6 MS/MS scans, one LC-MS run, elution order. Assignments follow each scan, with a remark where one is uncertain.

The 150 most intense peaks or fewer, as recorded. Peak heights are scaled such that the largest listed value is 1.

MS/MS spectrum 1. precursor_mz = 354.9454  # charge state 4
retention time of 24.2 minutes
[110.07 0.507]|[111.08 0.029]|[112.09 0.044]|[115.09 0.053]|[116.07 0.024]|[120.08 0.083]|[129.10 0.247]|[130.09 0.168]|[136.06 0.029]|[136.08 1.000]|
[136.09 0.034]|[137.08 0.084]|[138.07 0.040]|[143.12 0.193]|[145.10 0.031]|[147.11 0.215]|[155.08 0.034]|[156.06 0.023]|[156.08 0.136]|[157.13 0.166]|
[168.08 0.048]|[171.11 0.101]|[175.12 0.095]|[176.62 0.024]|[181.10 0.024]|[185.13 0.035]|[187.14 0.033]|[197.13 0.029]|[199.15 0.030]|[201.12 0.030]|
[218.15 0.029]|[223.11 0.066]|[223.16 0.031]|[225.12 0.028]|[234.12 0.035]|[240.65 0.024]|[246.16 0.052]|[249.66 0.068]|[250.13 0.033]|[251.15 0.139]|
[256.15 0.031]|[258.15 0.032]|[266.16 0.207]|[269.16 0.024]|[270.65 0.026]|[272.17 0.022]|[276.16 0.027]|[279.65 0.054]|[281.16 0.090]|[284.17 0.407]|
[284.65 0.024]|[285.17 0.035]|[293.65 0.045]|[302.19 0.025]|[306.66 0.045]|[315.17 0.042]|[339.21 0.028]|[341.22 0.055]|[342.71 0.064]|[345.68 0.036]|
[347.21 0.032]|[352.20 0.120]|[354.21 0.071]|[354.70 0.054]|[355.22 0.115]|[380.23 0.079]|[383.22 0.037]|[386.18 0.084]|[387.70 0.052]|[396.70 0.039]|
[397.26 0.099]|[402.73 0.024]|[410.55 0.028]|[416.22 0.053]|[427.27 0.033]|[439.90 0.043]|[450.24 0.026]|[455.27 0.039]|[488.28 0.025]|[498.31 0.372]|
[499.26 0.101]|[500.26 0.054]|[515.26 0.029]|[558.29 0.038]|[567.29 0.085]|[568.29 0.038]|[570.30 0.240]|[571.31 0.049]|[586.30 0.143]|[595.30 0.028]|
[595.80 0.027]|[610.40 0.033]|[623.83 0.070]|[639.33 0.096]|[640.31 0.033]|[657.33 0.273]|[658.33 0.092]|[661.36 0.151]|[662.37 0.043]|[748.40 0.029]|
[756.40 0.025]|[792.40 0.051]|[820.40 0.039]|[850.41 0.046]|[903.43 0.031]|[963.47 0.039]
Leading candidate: VALRNDSYTLHK, 0.99
Monoisotopic mass: 1415.7521 Da
Precursor mass error: +0.3 ppm
Cleavages seen: 9 of 11
Measured neutral mass: 1415.752 Da
Peak labels: 147.11 y1 +K | 284.17 y2 +H | 397.26 y3 +L | 498.31 y4 +T | 249.66 y4^2 | 661.36 y5 +Y | 748.40 y6 +S | 567.29 y9^2 +RND | 623.83 y10^2 +L | 416.22 y10^3 | 439.90 y11^3 +A | 171.11 b2 +VA | 756.40 b7 | 129.10 y1-H2O | 130.09 y1-NH3 | 266.16 y2-H2O | 380.23 y3-NH3 | 240.65 y4-H2O^2 | 269.16 b5-NH3^2 | 558.29 b10-H2O^2 | 143.12 a2 | 157.13 int(AL-CO) | 185.13 int(AL) | 223.16 int(LH-CO) | 251.15 int(LH) | 352.20 int(TLH) | 386.18 int(RND) | 455.27 int(ALRN) | 499.26 int(LRND) | 515.26 int(YTLH) | 110.07 immonium H | 112.09 immonium R-NH3 | 136.08 immonium Y | 111.08 immonium H iso1 | 137.08 immonium Y iso1 | 285.17 y2 iso1 | 500.26 int(LRND) iso1 | 662.37 y5 iso1

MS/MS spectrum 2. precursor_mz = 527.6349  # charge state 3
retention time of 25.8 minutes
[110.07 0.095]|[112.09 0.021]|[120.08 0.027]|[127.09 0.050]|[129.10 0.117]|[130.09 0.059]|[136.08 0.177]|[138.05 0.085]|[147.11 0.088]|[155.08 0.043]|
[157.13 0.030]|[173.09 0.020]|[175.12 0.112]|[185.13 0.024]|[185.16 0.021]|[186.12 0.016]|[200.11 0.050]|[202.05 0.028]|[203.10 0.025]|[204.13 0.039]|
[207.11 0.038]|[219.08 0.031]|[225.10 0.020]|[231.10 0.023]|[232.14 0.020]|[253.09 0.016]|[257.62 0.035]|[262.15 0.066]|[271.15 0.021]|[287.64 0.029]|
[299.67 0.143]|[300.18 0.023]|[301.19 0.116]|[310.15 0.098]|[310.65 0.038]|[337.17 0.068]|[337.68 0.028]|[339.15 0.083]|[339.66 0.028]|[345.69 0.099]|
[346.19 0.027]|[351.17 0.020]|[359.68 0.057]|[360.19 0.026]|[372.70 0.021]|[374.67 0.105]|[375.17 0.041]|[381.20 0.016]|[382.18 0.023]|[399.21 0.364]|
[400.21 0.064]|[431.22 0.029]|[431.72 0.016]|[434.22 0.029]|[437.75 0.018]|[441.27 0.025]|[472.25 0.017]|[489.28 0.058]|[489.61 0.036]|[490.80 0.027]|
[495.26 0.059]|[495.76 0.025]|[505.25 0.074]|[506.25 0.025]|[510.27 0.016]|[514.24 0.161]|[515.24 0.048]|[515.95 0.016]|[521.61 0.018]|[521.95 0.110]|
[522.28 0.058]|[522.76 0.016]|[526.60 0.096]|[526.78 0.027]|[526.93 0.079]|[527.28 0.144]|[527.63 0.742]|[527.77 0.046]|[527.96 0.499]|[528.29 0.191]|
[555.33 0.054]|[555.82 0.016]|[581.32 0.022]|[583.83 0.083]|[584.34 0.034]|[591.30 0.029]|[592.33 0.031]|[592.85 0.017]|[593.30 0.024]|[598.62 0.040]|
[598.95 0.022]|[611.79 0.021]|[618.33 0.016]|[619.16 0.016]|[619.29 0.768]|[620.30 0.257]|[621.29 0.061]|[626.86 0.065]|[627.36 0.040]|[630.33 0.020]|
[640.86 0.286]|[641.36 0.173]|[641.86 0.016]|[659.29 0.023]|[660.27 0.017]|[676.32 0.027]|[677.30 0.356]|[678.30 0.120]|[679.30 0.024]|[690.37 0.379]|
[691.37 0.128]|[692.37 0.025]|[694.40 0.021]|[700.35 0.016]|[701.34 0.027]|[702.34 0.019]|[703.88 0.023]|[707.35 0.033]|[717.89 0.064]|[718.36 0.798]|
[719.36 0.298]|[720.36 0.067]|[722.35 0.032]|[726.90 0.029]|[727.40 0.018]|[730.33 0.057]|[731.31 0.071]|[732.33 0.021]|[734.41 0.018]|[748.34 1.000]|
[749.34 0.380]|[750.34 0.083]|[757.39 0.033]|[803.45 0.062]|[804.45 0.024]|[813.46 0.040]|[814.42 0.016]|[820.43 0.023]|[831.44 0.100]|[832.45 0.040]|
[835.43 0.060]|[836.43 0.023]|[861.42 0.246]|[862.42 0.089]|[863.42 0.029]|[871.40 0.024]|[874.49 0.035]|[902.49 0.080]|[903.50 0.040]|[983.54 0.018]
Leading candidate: LRRGDIIGVEGNPGK, 0.90
Monoisotopic mass: 1579.8794 Da
Precursor mass error: +2.2 ppm
Cleavages seen: 10 of 14
Protein's organism: Mus musculus
Measured neutral mass: 1579.883 Da
Peak labels: 147.11 y1 +K | 204.13 y2 +G | 301.19 y3 +P | 472.25 y5 +GN | 757.39 y8 +GVE | 983.54 y10 +II | 734.41 y14^2 | 299.67 b5^2 | 441.27 b8^2 +IIG | 490.80 b9^2 +V | 555.33 b10^2 +E | 583.83 b11^2 +G | 640.86 b12^2 +N | 717.89 b14^2 +PG | 129.10 y1-H2O | 130.09 y1-NH3 | 186.12 y2-H2O | 127.09 b2-NH3^2 | 581.32 b5-NH3 | 694.40 b6-NH3 | 112.09 immonium R-NH3 | 300.18 b5^2 iso1 | 584.34 b11^2 iso1 | 641.36 b12^2 iso1 | 641.86 b12^2 iso2

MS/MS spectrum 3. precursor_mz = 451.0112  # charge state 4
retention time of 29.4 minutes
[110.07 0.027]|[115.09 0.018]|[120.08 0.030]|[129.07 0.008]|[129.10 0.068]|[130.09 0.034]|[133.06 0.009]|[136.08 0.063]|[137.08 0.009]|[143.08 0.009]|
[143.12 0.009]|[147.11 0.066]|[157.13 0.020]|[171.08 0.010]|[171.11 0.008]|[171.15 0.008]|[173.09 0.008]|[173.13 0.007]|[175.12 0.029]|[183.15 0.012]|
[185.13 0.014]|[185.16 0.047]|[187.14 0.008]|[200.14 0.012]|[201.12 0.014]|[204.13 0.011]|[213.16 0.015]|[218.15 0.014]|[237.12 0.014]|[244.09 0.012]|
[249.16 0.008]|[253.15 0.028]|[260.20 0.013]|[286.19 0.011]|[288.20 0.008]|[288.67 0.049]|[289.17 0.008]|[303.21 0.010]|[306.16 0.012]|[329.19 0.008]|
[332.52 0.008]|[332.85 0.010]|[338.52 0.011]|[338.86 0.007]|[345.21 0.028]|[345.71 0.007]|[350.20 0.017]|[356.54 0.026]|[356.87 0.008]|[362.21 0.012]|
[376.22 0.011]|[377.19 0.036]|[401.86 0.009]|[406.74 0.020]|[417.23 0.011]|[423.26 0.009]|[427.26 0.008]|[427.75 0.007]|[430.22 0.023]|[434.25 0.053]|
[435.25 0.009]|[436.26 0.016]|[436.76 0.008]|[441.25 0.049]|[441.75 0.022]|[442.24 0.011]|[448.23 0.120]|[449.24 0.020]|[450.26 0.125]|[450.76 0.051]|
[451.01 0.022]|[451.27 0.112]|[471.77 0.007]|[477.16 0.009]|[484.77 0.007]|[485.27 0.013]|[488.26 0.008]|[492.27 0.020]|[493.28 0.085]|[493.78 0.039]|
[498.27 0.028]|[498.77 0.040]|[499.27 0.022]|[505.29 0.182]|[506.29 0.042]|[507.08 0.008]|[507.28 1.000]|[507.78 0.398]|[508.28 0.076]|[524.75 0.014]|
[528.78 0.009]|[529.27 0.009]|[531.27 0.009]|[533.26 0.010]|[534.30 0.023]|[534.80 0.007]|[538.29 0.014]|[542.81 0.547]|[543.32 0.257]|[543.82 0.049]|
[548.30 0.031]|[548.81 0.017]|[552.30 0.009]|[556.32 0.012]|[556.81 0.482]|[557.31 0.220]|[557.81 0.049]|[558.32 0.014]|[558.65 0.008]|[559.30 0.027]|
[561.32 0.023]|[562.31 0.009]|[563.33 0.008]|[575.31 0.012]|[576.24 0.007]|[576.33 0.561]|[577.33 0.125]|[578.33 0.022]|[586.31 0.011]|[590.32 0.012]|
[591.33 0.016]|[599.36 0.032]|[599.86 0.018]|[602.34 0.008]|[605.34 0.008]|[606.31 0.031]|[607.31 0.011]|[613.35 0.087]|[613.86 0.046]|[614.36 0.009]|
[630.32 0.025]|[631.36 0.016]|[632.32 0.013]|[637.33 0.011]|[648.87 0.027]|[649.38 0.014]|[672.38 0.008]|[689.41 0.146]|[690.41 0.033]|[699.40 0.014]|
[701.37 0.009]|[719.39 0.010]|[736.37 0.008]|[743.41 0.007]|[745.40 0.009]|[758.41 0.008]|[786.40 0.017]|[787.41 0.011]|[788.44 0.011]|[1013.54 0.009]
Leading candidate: unidentified
Measured neutral mass: 1800.016 Da

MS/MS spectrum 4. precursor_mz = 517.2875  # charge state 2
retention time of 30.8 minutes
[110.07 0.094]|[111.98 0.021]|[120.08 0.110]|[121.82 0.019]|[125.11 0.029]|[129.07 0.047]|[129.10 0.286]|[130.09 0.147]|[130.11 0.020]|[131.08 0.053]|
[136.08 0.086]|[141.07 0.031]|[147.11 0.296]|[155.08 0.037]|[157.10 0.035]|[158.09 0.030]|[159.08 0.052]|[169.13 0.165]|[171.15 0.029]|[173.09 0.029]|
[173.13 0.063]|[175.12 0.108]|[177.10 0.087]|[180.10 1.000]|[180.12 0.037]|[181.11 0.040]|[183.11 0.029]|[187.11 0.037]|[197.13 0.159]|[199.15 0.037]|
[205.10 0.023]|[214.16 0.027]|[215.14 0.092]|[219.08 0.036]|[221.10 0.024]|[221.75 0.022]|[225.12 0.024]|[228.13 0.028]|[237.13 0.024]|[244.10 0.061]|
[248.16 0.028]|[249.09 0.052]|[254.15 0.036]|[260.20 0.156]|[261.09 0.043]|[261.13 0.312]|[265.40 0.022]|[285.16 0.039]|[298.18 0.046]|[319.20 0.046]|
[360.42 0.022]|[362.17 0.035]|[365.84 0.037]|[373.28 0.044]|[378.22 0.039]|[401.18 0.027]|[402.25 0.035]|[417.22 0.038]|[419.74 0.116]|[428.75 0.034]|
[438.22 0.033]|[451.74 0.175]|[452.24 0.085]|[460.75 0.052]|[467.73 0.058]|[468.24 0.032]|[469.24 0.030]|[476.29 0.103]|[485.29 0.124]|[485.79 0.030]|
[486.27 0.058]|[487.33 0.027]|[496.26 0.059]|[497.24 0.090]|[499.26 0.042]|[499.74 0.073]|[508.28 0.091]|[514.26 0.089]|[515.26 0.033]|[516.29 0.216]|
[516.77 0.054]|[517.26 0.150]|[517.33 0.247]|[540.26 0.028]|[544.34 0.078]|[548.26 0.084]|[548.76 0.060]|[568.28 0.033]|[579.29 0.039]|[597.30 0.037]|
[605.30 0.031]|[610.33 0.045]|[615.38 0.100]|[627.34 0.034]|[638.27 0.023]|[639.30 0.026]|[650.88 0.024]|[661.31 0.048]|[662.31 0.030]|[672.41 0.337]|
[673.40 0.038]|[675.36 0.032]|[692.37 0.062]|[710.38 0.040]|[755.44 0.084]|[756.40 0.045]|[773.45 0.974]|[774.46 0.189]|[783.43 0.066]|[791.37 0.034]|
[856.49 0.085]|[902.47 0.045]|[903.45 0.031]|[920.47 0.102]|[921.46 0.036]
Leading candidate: LM[Oxidation]TGAGNILK, 0.99
Monoisotopic mass: 1032.5638 Da
Precursor mass error: -3.2 ppm
Cleavages seen: 9 of 9
Measured neutral mass: 1032.560 Da
Peak labels: 147.11 y1 +K | 260.20 y2 +L | 373.28 y3 +I | 487.33 y4 +N | 544.34 y5 +G | 615.38 y6 +A | 672.41 y7 +G | 773.45 y8 +T | 460.75 y9^2 +M[Oxidation] | 261.13 b2 +LM[Oxidation] | 362.17 b3 +T | 129.10 y1-H2O | 130.09 y1-NH3 | 755.44 y8-H2O | 378.22 y8-H2O^2 | 856.49 y9-CH4SO | 902.47 y9-H2O | 903.45 y9-NH3 | 428.75 y9-CH4SO^2 | 451.74 y9-H2O^2 | 197.13 b2-CH4SO | 298.18 b3-CH4SO | 401.18 b4-H2O | 597.30 b7-CH4SO | 710.38 b8-CH4SO | 485.29 prec-CH4SO^2 | 508.28 prec-H2O^2 | 130.11 y1-H2O iso1 | 673.40 y7 iso1 | 774.46 y8 iso1

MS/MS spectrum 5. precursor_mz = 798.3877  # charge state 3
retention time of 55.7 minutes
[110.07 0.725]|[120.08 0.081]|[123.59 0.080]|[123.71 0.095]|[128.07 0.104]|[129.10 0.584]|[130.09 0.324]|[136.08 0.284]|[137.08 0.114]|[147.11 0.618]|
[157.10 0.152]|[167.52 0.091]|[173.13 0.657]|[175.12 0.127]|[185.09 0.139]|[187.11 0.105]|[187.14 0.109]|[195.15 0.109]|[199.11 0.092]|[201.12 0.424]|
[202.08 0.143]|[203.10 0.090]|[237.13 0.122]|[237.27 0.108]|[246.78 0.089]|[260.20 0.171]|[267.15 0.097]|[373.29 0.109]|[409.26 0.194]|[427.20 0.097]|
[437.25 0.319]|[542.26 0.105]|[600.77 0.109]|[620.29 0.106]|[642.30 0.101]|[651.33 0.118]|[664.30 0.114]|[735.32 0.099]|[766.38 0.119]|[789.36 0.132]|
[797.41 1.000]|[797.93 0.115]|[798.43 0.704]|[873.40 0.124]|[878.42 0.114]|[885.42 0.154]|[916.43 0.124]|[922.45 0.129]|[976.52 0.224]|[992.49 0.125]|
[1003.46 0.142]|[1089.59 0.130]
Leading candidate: unassigned
Measured neutral mass: 2392.141 Da

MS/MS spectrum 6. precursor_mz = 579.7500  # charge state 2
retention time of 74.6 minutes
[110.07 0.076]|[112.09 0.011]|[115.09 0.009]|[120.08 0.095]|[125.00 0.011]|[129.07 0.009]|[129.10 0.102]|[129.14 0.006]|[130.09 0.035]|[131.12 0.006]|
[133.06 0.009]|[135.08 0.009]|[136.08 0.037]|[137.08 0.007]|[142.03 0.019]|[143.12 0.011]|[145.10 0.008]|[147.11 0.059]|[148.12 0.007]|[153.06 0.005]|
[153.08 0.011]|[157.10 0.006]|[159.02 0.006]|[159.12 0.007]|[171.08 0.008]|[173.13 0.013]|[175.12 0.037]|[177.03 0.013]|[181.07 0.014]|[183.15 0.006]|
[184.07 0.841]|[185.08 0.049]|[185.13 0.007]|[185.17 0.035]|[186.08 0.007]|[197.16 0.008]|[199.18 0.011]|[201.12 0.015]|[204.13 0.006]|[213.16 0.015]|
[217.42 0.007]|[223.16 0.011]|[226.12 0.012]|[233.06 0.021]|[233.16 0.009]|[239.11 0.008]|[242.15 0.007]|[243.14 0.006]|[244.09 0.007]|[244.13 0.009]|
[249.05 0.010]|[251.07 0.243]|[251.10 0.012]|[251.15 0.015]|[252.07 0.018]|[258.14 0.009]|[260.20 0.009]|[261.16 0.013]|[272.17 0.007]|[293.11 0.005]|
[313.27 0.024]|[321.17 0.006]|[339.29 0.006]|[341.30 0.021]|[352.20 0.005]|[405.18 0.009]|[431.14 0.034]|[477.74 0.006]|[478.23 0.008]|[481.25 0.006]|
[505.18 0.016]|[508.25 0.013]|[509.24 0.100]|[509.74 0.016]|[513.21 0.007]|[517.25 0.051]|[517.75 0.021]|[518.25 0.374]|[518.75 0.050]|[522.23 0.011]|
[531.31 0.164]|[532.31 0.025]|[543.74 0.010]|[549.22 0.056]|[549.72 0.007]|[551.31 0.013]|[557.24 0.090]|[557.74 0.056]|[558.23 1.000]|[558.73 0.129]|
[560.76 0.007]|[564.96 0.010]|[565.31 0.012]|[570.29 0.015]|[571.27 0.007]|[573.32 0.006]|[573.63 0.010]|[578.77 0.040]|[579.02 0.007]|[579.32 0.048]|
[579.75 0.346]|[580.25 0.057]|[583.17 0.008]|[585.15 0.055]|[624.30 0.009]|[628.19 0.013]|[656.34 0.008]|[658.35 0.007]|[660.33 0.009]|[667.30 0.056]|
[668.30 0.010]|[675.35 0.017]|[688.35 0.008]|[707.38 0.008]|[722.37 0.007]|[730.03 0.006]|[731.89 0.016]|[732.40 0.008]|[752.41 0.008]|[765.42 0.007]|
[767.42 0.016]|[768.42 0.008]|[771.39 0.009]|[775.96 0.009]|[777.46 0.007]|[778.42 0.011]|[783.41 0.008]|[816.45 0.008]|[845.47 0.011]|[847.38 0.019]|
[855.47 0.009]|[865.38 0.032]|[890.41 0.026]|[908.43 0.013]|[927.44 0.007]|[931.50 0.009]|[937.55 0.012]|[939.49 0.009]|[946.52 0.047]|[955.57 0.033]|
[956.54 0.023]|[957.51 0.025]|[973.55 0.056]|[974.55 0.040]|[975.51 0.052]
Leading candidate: none found
Measured neutral mass: 1157.485 Da

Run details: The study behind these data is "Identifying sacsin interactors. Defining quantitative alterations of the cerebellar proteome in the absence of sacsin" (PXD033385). Species in the dataset: Homo sapiens and Mus musculus. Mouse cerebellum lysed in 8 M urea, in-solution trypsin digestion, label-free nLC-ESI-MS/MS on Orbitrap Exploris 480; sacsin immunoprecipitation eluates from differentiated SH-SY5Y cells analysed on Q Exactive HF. The sample: strain: C57BL/6; material: cerebellum; genotype: Sacs knockout; extract: whole tissue lysate (8 M urea); method: Orbitrap Exploris 480. The digesting enzyme was trypsin. Method used for fragmentation: HCD.